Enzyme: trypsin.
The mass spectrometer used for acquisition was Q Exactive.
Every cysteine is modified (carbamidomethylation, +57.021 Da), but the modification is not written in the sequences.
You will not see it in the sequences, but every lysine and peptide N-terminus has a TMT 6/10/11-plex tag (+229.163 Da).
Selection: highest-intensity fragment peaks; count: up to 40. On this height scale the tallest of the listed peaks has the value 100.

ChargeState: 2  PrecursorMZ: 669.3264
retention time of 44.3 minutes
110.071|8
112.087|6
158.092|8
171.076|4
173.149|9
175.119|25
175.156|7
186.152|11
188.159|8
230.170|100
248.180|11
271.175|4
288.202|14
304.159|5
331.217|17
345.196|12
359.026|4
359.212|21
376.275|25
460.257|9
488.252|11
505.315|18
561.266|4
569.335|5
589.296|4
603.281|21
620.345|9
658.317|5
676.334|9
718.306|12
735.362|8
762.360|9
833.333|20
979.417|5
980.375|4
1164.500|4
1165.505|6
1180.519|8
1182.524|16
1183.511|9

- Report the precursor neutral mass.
  1336.638 Da, the result of (m/z minus 1.00728) times 2.

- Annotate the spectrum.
  376.275 y1 +K; 505.315 y2 +E; 620.345 y3 +N[Deamidated]; 735.362 y4 +D; 359.212 b1 +E; 488.252 b2 +E; 603.281 b3 +D; 718.306 b4 +D; 833.333 b5 +N[Deamidated]; 331.217 a1; 460.257 a2; 230.170 whole tag

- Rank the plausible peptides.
  1. EEDDN[Deamidated]EK: confident

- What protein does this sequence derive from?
  Protein CDV3 homolog (CDV3, Q9UKY7), residues 110 to 116.

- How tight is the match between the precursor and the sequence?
  m/z calculated: 669.3273. Resulting error: -1.3 ppm.

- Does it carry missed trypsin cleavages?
  Missed cleavages: none.